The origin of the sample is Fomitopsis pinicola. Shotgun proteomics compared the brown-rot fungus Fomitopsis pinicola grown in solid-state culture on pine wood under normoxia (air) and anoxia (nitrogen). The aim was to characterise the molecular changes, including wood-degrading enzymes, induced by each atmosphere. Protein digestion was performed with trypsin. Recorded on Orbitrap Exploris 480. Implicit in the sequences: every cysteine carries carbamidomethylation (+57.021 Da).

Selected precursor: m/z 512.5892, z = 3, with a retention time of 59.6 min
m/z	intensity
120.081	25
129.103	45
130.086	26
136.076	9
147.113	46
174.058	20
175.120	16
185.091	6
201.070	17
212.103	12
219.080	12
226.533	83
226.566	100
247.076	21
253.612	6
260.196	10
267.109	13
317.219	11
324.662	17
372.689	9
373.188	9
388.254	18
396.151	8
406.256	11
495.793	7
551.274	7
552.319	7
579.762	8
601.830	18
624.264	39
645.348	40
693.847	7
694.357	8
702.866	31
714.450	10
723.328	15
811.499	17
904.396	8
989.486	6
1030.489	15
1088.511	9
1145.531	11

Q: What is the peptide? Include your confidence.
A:
  MDSPDRADFLAGLK - 99%

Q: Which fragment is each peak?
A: 120.08 imm(F), 129.10 y1-H2O, 130.09 y1-NH3, 147.11 y1, 219.08 a2, 247.08 b2, 260.20 y2, 317.22 y3, 388.25 y4, 495.79 y9++, 601.83 y11++, 645.35 y12++, 693.85 y13-H2O++, 694.36 y13-NH3++, 702.87 y13++

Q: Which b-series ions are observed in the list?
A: b2.